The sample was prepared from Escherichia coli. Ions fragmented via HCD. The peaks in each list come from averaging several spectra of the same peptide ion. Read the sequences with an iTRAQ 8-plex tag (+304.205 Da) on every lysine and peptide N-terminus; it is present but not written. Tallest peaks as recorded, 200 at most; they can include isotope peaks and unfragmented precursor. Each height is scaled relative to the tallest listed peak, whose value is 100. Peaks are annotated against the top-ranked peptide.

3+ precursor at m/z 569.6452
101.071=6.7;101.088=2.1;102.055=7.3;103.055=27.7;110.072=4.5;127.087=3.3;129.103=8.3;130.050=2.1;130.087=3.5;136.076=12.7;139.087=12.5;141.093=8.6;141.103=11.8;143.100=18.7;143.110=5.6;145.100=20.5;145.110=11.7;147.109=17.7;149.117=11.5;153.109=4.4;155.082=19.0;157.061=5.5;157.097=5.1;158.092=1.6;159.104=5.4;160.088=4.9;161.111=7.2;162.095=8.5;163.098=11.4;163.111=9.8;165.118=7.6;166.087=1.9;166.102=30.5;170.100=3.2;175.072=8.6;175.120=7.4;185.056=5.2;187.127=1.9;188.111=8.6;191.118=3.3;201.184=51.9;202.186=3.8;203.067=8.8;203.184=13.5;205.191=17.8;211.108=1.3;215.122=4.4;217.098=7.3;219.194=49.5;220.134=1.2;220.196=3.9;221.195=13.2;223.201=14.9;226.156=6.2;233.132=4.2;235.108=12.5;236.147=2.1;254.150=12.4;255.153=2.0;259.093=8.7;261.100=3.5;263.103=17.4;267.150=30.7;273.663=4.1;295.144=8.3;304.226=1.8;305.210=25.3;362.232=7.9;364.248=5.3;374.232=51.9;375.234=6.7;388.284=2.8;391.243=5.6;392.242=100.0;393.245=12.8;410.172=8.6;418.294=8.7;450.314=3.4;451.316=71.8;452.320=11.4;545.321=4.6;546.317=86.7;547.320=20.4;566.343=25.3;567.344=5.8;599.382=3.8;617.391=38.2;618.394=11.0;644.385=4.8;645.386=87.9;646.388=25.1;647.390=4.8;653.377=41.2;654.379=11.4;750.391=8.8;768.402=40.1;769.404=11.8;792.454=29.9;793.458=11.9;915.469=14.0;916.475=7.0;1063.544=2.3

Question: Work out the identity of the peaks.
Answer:
- 451.316: y1 +K
- 566.343: y2 +D
- 653.377: y3 +S
- 768.402: y4 +D
- 915.469: y5 +F
- 392.242: b1 +S
- 546.317: b3 +PG
- 645.386: b4 +V
- 792.454: b5 +F
- 750.391: y4-H2O
- 364.248: a1
- 617.391: a4
- 254.150: internal-PGV
- 410.172: internal-FFD
- 305.210: intact tag
- 255.153: internal-PGV iso1
- 393.245: b1 iso1
- 452.320: y1 iso1
- 547.320: b3 iso1
- 567.344: y2 iso1
- 618.394: a4 iso1
- 646.388: b4 iso1
- 647.390: b4 iso2
- 654.379: y3 iso1
- 769.404: y4 iso1
- 793.458: b5 iso1
- 916.475: y5 iso1

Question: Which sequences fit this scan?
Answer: SPGVFFDSDK (confident)

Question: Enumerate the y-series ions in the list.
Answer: y1, y2, y3, y4 and y5.

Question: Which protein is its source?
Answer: DNA-directed RNA polymerase subunit beta (rpoB, P0A8V2), residues 152 to 161.

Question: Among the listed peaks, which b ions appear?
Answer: b1, b3, b4 and b5.

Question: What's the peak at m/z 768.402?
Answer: At m/z 768.402: y4, corresponding to the last 4 residues (DSDK), charge 1+.